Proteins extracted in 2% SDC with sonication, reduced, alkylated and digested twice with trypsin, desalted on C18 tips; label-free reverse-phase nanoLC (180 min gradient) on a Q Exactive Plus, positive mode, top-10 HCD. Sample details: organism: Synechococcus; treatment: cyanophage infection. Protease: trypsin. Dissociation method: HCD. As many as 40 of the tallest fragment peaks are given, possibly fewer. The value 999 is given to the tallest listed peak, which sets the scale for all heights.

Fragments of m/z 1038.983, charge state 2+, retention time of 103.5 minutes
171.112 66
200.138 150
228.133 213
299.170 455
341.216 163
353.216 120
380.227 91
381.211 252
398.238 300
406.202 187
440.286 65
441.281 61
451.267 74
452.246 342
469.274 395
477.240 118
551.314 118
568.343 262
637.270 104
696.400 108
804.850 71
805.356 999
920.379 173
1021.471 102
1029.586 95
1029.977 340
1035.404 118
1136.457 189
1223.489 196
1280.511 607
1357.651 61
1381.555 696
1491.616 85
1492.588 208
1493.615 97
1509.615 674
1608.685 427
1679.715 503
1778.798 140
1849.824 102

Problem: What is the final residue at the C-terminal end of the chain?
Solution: Arginine, R.

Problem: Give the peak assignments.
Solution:
406.202: y(4)
477.240: y(5)
637.270: y(6)
805.356: y(8)
920.379: y(9)
1035.404: y(10)
1136.457: y(11)
1223.489: y(12)
1280.511: y(13)
1381.555: y(14)
1509.615: y(15)
1608.685: y(16)
804.850: y(16)^2+
1679.715: y(17)
1778.798: y(18)
1849.824: y(19)
228.133: b(2)
299.170: b(3)
398.238: b(4)
469.274: b(5)
568.343: b(6)
696.400: b(7)
1491.616: y(15)-H2O
1492.588: y(15)-NH3
380.227: b(4)-H2O
381.211: b(4)-NH3
451.267: b(5)-H2O
452.246: b(5)-NH3
551.314: b(6)-NH3
200.138: a(2)
441.281: a(5)
1029.977: parent-H2O^2+
171.112: int(VA)
341.216: int(VAVA)

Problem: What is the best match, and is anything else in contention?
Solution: QVAVAVQTGSTDDPAC(+57.02)AGSSR - secure